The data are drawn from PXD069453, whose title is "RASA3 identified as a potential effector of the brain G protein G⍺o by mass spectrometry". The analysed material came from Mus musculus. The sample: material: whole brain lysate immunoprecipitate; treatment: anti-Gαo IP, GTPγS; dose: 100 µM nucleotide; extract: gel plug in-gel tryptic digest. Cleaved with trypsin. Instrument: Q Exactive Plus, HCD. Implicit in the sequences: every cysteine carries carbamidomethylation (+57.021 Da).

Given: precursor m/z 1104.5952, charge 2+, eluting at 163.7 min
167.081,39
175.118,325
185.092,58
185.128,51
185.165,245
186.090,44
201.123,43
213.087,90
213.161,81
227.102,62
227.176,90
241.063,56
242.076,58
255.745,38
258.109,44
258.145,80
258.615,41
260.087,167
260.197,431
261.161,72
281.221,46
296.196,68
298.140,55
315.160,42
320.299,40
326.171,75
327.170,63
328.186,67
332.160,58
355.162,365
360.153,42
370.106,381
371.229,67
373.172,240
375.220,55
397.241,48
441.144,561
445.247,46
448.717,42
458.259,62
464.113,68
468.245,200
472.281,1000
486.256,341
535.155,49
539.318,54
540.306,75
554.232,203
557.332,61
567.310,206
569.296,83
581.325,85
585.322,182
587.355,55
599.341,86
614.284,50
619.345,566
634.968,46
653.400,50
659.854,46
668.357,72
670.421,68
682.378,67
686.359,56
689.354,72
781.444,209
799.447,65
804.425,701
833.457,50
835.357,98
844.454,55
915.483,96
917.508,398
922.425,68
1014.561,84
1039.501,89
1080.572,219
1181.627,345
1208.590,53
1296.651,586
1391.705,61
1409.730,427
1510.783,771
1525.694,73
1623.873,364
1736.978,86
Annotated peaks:
y2+ +IK 260.197
y3+ +D 375.220
y4+ +P 472.281
y5+ +F 619.345
y7+ +GQ 804.425
y8+ +L 917.508
y9+ +Y 1080.572
y10+ +T 1181.627
y11+ +D 1296.651
y12+ +L 1409.730
y13+ +T 1510.783
y14+ +L 1623.873
y15+ +L 1736.978
b2+ +LV 213.161
b3+ +D 328.186
b6+ +GSL 585.322
b8+ +LT 799.447
y12-H2O+ 1391.705
b6-H2O+ 567.310
b8-H2O+ 781.444
a2+ 185.165
a6+ 557.332
int PD-CO 185.092
int SL 201.123
int PD 213.087
int LL 227.176
int DGS-H2O 242.076
int GSL 258.145
int DGS 260.087
int PDI 326.171
int FPD 360.153
int GSLL 371.229
int DGSL 373.172
What it could be:
1. LVDGSLLTLDTYLGQFPDIK: 99%
Modifications: none; Chemical formula: C102H162N22O32; Precursor mass error: +1.5 ppm; Matched intensity: 61%; Cleavages seen: 15 of 19; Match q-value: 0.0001; Neutral mass: 2207.176 Da; Order not shown by the fragments: L1-V2, G4-S5, G14-Q15, I19-K20